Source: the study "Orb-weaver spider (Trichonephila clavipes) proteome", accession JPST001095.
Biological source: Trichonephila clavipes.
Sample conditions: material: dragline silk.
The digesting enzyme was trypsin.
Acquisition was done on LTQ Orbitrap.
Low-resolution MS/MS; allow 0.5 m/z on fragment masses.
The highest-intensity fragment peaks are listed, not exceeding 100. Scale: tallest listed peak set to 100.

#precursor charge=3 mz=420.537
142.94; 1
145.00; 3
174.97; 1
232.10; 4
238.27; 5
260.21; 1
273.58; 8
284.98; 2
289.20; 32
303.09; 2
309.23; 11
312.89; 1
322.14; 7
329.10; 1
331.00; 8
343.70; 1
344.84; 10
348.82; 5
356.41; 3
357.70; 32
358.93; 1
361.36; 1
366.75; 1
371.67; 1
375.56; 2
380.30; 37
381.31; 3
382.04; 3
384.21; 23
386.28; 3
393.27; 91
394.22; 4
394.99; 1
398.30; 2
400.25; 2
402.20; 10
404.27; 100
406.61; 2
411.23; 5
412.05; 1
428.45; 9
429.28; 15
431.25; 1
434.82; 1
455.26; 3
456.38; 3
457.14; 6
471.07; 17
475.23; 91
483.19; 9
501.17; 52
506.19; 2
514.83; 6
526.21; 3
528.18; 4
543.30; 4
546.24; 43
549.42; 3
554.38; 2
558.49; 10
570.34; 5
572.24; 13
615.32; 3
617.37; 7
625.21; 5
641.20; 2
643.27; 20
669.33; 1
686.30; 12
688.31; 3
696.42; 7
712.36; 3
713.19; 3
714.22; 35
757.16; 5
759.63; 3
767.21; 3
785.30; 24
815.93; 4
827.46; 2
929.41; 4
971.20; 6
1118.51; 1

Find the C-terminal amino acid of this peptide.
R = arginine.

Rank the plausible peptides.
  GSDAAVAAAAADGGR | very strong

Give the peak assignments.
[(404.27, "y4"), (393.27, "b10(2+)"), (475.23, "y5"), (501.17, "b6"), (546.24, "y6"), (380.30, "y9(2+)"), (714.22, "b9"), (289.20, "y3"), (357.70, "b9(2+)"), (785.30, "b10"), (384.21, "b5-H2O or b10-H2O(2+)"), (643.27, "b8"), (572.24, "b7"), (309.23, "y7(2+)"), (558.49, "y13(2+)"), (402.20, "b5"), (344.84, "y8(2+)"), (483.19, "b6-H2O"), (428.45, "b11(2+)"), (273.58, "y6(2+)"), (331.00, "b4"), (617.37, "y7"), (322.14, "b8(2+)"), (514.83, "b13(2+)"), (238.27, "y5(2+)"), (543.30, "b14(2+)"), (929.41, "y11"), (528.18, "y6-H2O"), (688.31, "y8"), (145.00, "b2")]